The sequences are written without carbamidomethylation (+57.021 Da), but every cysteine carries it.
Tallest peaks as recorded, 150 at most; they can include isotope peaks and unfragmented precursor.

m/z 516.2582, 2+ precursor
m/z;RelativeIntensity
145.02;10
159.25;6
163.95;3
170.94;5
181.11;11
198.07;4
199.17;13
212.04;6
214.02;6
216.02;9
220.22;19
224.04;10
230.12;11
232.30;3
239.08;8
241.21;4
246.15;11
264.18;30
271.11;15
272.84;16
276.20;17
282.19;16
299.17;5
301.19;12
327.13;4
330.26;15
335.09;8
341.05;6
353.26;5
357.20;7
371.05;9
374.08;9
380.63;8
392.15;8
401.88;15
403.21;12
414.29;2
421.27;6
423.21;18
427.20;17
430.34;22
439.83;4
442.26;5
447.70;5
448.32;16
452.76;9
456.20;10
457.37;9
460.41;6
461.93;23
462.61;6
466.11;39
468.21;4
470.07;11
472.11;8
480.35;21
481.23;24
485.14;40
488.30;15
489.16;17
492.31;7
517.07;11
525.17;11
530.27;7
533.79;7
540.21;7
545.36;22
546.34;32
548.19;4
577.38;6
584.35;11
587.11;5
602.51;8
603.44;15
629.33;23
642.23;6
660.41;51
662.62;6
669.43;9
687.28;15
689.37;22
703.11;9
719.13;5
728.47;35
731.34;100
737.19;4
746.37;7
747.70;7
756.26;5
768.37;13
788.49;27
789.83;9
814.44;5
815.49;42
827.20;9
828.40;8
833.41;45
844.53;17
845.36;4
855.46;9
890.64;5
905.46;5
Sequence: TPSGSGPATTR [leaning, 80%]; alternatively TPTAGDNAAGR picked at isotope +1 [doubtful, 10%]
More than one peptide fits the precursor and some of the fragments.
Neutral mass: 1030.502 Da
Peak assignments (top candidate): 181.11 b2-H2O+; 199.17 b2+; 264.18 y5-H2O++; 276.20 y2+; 430.34 b5+ or y4-H2O+; 448.32 y4+; 466.11 y10++; 545.36 y5+; 584.35 b7+ or y6-H2O+; 689.37 y7+; 746.37 y8+; 833.41 y9+

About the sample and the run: Species sampled: Leishmania donovani. Experimental condition: strain: HU3; material: promastigote cells; time: mid-logarithmic growth phase; medium: RPMI with 10% fetal bovine serum and hemin. Protease: trypsin. Analysis was carried out on LTQ Orbitrap Velos. Fragment masses are of low resolution, good to about 0.5 m/z.